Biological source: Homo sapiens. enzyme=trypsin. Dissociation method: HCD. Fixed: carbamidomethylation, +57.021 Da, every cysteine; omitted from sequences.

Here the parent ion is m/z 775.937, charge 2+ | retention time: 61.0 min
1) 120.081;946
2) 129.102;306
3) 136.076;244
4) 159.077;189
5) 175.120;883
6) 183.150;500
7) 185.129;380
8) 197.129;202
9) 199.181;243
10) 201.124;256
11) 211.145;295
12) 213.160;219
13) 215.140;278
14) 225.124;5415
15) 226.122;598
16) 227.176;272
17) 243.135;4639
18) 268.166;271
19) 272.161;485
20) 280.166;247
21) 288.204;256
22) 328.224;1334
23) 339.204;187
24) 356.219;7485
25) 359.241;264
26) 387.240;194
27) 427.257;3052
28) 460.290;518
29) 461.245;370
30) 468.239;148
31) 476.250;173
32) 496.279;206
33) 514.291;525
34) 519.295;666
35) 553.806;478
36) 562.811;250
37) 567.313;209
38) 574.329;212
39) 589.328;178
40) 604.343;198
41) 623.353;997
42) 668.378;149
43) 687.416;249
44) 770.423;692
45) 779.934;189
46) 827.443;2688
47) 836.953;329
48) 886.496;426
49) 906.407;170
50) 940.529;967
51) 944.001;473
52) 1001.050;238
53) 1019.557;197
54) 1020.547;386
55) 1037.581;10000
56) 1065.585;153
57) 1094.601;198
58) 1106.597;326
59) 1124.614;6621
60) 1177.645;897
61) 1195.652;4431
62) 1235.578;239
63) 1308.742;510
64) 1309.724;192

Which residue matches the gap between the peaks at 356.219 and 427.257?
gap=71.038; residue=alanine (A); residue mass=71.037

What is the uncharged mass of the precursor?
With 1.00728 as the proton mass, (m/z − 1.00728) × 2 = 1549.859 Da.

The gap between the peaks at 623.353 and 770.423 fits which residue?
Delta = 147.070; match: phenylalanine (F) (residue mass 147.068).

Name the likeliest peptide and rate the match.
(+42.01)-SILASPLGFYTALR
Conf.: 99%

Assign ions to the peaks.
1037.581: y9
356.219: b3
1124.614: y10
225.124: b2-H2O
243.135: b2
1195.652: y11
427.257: b4
827.443: y7
328.224: a3
623.353: y5
940.529: y8
120.081: immonium F
1177.645: y11-H2O
175.120: y1
770.423: y6
519.295: y9(2+)
514.291: b5
460.290: y4
1308.742: y12
183.150: internal PL-CO
272.161: internal LAS
553.806: y10-H2O(2+)
1020.547: y9-NH3
185.129: internal LA
1106.597: y10-H2O
211.145: internal PL
215.140: a2
227.176: internal IL
268.166: internal PLG
359.241: y3
288.204: y2
562.811: y10(2+)
136.076: immonium Y
199.181: internal IL-CO
496.279: b5-H2O
159.077: internal AS
589.328: y11-H2O(2+)

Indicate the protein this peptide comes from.
Transforming growth factor beta activator LRRC32 (LRRC32, Q14392), residues 63 to 76.

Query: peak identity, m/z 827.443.
The peak at m/z 827.443 belongs to y7, i.e. the last 7 residues (GFYTALR), charge 1+.

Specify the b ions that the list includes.
b2, b3, b4 and b5.